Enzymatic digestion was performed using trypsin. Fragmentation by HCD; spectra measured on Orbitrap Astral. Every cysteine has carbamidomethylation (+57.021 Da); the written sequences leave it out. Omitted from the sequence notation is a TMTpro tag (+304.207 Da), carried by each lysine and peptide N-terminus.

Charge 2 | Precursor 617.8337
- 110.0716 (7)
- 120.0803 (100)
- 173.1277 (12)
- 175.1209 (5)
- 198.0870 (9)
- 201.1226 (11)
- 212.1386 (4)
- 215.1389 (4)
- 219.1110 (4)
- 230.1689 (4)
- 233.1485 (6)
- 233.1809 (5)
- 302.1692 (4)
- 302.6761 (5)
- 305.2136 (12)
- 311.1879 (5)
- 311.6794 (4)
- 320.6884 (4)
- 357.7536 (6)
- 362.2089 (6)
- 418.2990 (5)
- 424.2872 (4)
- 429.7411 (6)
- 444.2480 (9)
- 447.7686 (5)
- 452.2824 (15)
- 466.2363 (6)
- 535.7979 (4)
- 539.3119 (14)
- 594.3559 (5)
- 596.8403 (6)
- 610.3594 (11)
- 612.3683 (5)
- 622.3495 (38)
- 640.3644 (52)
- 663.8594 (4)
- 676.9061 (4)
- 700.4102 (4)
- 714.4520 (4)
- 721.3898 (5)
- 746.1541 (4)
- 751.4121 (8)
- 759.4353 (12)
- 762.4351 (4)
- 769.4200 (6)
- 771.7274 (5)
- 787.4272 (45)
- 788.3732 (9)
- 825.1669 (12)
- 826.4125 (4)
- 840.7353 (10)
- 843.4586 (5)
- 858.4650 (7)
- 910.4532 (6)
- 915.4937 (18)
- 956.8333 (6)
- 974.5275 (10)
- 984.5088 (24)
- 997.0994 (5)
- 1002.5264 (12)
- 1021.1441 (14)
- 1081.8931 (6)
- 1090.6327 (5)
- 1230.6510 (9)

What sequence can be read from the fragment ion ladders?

Precursor m/z 617.8337 at 2+ works out to 1233.653 Da neutral mass.

Reading the b ions from the N-terminus, with a proton (1.007) as the start:
b1 452.2824: +451.2751 = F with the terminal +304.21
b2 539.3119: +87.0295 = S
b3 640.3644: +101.0525 = T
b4 787.4272: +147.0628 = F
b5 858.4650: +71.0378 = A
b6 915.4937: +57.0287 = G
b7 1002.5264: +87.0327 = S
Last b ion to MH+ minus water: 214.12 = a gap consistent with L/I + T

These steps get as far as FSTFAGS[214.12], leaving the gaps open.

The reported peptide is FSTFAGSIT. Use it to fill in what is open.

- IT: calculated 214.132, observed 214.12
Its calculated mass is 1233.657 Da, and the precursor gives 1233.653.

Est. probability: 0.99
What each peak is:
| m/z | ion |
|---|---|
| 120.0803 | imm. F |
| 173.1277 | int(SI-CO) |
| 201.1226 | int(SI) |
| 215.1389 | y2-H2O |
| 219.1110 | int(FA) |
| 233.1485 | y2 |
| 302.1692 | y3-H2O |
| 305.2136 | intact tag |
| 424.2872 | a1 |
| 452.2824 | b1 |
| 539.3119 | b2 |
| 612.3683 | a3 |
| 622.3495 | b3-H2O |
| 640.3644 | b3 |
| 759.4353 | a4 |
| 769.4200 | b4-H2O |
| 787.4272 | b4 |
| 858.4650 | b5 |
| 915.4937 | b6 |
| 974.5275 | a7 |
| 984.5088 | b7-H2O |
| 1002.5264 | b7 |